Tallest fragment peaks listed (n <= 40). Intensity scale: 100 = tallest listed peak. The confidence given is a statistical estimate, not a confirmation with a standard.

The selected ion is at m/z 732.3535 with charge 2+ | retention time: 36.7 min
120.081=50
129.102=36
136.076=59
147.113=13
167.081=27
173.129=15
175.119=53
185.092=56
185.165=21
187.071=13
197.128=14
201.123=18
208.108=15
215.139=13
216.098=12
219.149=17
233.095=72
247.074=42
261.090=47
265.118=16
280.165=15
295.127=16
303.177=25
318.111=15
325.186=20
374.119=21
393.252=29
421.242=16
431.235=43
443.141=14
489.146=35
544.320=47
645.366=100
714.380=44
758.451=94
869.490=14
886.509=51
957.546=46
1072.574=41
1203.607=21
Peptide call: EMMDAQLTLQQR, very strong, 99%
Modified residues: none
Elemental formula: C59H102N18O21S2
Mass error: +1.1 ppm
Matched intensity: 61%
Bonds covered: 10 of 11
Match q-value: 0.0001
Protein match: NADH dehydrogenase [ubiquinone] 1 beta subcomplex subunit 7 (Ndufb7, Q9CR61)
Taxon: Mus musculus
Observed mass: 1462.692 Da
Fragment ions: y1 175.119, DA internal 187.071, LT-H2O internal 197.128, LT internal 215.139, a2 233.095, MD internal 247.074, b2 261.090, y2 303.177, MDA internal 318.111, b3-H2O 374.119, y3 431.235, b4-H2O 489.146, y4 544.320, y5 645.366, y6 758.451, y7-NH3 869.490, y7 886.509, y8 957.546, y9 1072.574, y10 1203.607

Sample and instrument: In terms of species, the sample is from Mus musculus. The proteins were cleaved with trypsin. Fragmentation by HCD; spectra measured on Q Exactive HF.